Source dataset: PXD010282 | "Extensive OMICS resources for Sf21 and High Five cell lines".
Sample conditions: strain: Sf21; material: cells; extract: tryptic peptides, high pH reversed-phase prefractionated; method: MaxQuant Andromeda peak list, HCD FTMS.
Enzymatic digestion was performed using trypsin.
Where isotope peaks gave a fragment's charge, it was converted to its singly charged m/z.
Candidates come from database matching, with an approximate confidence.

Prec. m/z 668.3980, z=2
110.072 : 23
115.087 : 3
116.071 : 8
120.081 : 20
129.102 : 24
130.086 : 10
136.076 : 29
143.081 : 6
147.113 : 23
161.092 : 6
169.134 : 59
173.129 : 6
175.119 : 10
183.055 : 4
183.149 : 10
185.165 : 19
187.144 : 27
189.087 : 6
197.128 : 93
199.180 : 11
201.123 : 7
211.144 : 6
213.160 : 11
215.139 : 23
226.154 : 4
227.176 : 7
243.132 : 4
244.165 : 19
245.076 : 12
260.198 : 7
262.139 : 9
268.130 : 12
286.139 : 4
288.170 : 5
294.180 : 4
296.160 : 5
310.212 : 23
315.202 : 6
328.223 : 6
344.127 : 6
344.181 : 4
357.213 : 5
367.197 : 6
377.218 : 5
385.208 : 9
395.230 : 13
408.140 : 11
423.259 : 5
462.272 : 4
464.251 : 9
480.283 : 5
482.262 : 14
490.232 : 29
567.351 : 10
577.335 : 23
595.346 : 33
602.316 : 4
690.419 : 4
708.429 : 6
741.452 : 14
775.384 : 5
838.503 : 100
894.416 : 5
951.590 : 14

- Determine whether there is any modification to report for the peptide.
  No reportable modification.

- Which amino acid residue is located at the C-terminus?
  Lysine [K].

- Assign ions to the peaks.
  147.113 is y1, 244.165 is y2, 741.452 is y7, 838.503 is y8, 951.590 is y9, 189.087 is b2, 286.139 is b3, 385.208 is b4, 595.346 is b6, 129.102 is y1-H2O, 130.086 is y1-NH3, 226.154 is y2-H2O, 268.130 is b3-H2O, 367.197 is b4-H2O, 480.283 is b5-H2O, 577.335 is b6-H2O, 161.092 is a2, 357.213 is a4, 567.351 is a6, 296.160 is int. PPT, 310.212 is int. PVL, 395.230 is int. PPTV, 482.262 is int. PPTVS

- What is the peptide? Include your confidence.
  STPVLPPTVSIPK
P(correct): 0.99
Could also be: -

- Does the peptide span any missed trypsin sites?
  No, none.

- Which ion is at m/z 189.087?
  mz=189.087; ion=b2; description=the first 2 residues (ST), charge 1+

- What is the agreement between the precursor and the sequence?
  Expected m/z 668.3978; deviation +0.4 ppm.

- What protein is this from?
  Serine/threonine-protein phosphatase 1 regulatory subunit 10 isoform X1 (LOC118273092, A0A9R0DW41, Spodoptera frugiperda), residues 461 to 473.